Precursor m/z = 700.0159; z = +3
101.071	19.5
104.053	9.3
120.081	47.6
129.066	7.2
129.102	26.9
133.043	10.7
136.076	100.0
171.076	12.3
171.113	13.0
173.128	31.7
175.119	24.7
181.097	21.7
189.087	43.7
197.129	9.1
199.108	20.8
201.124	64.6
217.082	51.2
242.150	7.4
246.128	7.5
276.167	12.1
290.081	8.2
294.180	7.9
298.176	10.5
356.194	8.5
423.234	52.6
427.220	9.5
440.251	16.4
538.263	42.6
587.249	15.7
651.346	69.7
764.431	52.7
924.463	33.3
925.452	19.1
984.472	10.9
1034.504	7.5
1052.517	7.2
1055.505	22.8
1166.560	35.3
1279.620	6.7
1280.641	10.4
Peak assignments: y1 = 175.119, y2 = 276.167, y3 = 423.234, y4 = 538.263, y5 = 651.346, y6 = 764.431, y7 = 924.463, y8 = 1052.517, y9 = 1166.560, b2 = 217.082, y8-H2O = 1034.504, a2 = 189.087, internal PT-CO = 171.113, internal PT-H2O = 181.097, internal PT = 199.108, internal LQ = 242.150, internal QLN = 356.194, internal PTLQ = 440.251, immonium Q = 101.071, immonium F = 120.081, immonium C(cam) = 133.043, immonium Y = 136.076
Call: SEYPTLQLNQC[Carbamidomethyl]ILDFTR
Estimated confidence: 99%
Mods: carbamidomethylation on C11 | Formula: C92H144N24O30S | Theoretical neutral mass: 2097.0201 Da | Precursor mass error: +2.8 ppm | Backbone bonds with an ion: 10 of 16 | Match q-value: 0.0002 | Order not fixed by the main ion series: S1-E2, Y3-L8

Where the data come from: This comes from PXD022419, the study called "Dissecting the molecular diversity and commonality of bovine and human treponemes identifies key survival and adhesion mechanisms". Sample conditions: organism: Treponema pedis; material: cell pellet. Peptides were generated by digestion with trypsin. MS instrument: Q Exactive.